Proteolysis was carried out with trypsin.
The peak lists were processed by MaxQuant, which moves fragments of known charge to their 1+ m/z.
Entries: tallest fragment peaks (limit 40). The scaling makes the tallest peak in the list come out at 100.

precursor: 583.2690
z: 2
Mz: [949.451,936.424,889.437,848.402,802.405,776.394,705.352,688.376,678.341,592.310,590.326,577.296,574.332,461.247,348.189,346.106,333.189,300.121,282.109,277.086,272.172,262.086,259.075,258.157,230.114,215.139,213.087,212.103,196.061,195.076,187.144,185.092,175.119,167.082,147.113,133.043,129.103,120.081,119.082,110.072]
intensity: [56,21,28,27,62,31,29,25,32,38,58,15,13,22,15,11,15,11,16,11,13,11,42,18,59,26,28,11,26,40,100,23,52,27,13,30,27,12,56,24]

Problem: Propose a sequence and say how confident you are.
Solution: TQC(cam)PSPFSNK, 99%

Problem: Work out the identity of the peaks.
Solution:
ion	m/z
Imm-F	120.081
y1-H2O	129.103
Imm-C(cam)	133.043
y1	147.113
b2-H2O	212.103
b2-NH3	213.087
b2	230.114
y3	348.189
y5	592.310
y7	776.394
y8	936.424